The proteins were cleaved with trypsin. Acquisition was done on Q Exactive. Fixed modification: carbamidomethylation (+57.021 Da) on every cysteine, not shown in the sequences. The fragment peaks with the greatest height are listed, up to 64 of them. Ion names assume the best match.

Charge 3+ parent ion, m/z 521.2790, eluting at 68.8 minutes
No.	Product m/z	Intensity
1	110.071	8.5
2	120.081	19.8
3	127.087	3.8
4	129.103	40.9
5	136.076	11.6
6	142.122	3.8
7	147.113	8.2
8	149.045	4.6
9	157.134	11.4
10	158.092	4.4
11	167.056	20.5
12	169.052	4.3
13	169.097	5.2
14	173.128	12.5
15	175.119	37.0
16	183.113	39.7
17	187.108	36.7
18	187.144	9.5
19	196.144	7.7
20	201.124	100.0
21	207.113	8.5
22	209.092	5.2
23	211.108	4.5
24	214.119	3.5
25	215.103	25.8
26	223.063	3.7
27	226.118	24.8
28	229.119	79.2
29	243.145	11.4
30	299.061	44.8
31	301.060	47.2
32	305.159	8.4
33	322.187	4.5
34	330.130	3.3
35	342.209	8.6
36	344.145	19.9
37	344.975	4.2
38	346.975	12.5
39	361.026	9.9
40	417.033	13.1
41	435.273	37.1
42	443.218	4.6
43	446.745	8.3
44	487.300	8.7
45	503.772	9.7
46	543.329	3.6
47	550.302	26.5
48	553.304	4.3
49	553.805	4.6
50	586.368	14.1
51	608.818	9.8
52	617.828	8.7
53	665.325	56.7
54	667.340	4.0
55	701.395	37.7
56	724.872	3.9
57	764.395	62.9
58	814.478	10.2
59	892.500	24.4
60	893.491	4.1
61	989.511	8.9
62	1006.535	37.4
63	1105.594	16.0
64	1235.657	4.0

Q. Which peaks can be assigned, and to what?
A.
immonium F	120.08
y1-NH3	158.09
y1	175.12
internal DV-CO	187.11
a2	201.12
b2-H2O	211.11
internal VN	214.12
internal DV	215.10
b2	229.12
internal NK	243.15
y2-NH3	305.16
y2	322.19
internal VDD	330.13
internal DVE	344.15
y3	435.27
internal DVEV	443.22
y7^2	446.75
y8^2	503.77
y4	550.30
y9^2	553.30
y9^2 M+1	553.81
y10-H2O^2	608.82
y10^2	617.83
y5	665.33
y12^2	724.87
y6	764.40
y7	892.50
y8-NH3	989.51
y8	1006.54
y9	1105.59

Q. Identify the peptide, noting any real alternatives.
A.
#1 LDVEVNKVDDLFR	99%